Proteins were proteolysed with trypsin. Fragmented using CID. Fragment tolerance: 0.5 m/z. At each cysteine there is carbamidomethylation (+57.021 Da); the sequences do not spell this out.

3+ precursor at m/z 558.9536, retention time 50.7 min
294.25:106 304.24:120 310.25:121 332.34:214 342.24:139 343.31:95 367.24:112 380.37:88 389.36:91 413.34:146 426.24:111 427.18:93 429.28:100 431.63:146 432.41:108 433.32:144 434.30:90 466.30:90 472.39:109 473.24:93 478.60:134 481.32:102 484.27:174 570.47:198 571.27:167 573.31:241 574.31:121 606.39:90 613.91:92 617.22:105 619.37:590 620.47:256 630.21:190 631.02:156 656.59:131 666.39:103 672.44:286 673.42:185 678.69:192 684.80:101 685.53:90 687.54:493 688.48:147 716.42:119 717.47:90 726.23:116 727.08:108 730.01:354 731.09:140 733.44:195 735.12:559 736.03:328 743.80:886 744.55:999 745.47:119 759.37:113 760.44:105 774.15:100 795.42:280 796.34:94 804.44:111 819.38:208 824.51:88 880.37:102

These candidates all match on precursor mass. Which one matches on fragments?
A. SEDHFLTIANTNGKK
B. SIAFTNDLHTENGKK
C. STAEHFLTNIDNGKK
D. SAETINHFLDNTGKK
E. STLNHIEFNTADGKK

STLNHIEFNTADGKK (E).

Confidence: almost certain, 99%
Peaks accounted for: 332.34 -> y3+, 619.37 -> y6+, 733.44 -> y7+, 367.24 -> y7++, 880.37 -> y8+, 687.54 -> y12++, 743.80 -> y13++, 666.39 -> b6+, 795.42 -> b7+, 672.44 -> b12++, 735.12 -> y13-H2O++, 620.47 -> y6+ iso1, 796.34 -> b7+ iso1